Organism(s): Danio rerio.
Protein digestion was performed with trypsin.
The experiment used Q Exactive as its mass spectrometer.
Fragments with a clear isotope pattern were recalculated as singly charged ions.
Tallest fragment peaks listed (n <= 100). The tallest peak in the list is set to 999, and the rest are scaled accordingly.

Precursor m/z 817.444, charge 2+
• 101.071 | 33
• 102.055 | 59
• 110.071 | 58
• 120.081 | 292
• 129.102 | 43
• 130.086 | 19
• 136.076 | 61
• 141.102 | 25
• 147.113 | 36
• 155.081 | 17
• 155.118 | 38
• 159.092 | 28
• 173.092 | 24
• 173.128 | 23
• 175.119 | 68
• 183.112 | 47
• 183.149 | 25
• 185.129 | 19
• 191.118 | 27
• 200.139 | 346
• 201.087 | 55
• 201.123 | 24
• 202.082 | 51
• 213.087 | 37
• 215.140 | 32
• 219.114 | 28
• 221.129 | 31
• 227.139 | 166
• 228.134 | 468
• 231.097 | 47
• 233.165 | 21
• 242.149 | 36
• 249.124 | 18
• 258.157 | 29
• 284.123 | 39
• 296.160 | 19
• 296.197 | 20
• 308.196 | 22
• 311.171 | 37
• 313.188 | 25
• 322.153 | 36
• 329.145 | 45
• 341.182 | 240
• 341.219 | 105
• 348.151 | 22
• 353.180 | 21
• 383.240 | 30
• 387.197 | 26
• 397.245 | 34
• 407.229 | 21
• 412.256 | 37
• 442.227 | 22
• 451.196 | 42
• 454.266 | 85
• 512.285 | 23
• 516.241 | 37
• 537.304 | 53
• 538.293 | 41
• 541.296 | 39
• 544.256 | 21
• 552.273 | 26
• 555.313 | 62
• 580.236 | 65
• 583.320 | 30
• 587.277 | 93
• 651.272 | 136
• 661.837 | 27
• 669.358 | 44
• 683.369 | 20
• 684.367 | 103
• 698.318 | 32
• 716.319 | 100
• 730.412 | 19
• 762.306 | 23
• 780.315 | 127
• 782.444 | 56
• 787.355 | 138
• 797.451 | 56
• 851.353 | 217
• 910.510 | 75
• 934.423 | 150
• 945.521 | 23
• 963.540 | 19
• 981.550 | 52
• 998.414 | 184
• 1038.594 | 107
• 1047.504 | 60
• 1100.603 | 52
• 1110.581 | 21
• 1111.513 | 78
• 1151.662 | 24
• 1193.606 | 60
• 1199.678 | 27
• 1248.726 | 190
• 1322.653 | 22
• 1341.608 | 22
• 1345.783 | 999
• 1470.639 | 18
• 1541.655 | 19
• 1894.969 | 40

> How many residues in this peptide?
16 residues.

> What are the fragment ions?
imm(E)	102.055
imm(H)	110.071
y1-H2O	129.102
y1-NH3	130.086
y1	147.113
LGA internal	242.149
PPL internal	308.196
y3	383.240
y4	512.285
y5	583.320
y6	684.367
y14^2	730.412
y7	797.451
y10	1038.594
y12	1248.726
y13	1345.783

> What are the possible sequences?
- SSNPPLGALLTAEHVK (90%)

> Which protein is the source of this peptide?
Bifunctional glutamate/proline--tRNA ligase (eprs1, A0A8M3ARK1), residues 9 to 24.

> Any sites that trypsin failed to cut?
Count: 0.

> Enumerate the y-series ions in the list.
y1, y3, y4, y5, y6, y7, y10, y12, y13 and y14.

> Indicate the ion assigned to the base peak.
The peak at m/z 1345.783 is assigned to y13, which represents the last 13 residues (PPLGALLTAEHVK), charge 1+.